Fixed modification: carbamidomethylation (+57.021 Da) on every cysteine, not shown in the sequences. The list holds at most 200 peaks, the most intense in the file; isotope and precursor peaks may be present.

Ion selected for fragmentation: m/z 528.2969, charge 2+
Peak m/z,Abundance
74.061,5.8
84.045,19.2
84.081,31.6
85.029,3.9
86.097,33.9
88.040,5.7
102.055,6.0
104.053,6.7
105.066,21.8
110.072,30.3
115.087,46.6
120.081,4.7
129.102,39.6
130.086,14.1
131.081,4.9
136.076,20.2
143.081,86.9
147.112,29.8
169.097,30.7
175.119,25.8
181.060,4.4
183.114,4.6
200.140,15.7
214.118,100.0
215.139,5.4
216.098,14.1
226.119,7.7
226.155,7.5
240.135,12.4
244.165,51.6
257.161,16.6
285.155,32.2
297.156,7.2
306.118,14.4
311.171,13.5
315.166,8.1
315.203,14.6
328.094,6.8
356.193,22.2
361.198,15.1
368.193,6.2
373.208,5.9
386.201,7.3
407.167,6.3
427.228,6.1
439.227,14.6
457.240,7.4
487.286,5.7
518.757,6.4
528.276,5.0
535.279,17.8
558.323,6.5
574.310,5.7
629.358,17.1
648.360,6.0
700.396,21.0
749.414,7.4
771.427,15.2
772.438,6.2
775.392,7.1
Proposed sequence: AAAAAAAATAAPK
Chance of being right: 0.99
Monoisotopic mass: 1054.5771 Da
Mass error: +2.0 ppm
Share of listed intensity explained: 61%
Bond coverage: 10 of 12
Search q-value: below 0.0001
Source protein: Hyaluronan/mRNA-binding protein domain-containing protein (LOC100807657, C6TH20)
Taxon: Glycine max
Precursor neutral mass: 1054.579 Da
Residues whose order the peaks leave open: T9-A10
Fragment ions: 214.118 b3, 143.081 b2, 244.165 y2, 115.087 a2, 129.102 y1-H2O, 285.155 b4, 84.081 immonium K-NH3, 169.097 int(AP), 147.112 y1, 356.193 b5, 700.396 y8, 629.358 y7, 257.161 a4, 771.427 y9, 315.203 y3, 130.086 y1-NH3, 240.135 int(AAP), 315.166 int(AAAT), 226.155 y2-H2O, 558.323 y6, 427.228 b6, 74.061 immonium T, 487.286 y5

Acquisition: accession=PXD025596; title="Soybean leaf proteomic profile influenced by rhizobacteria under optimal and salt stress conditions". organism=Glycine max. Sample conditions: material: leaf; setting: growth chamber, vermiculite; time: 28 days after planting. The digestion used trypsin. Data acquired on Q Exactive HF.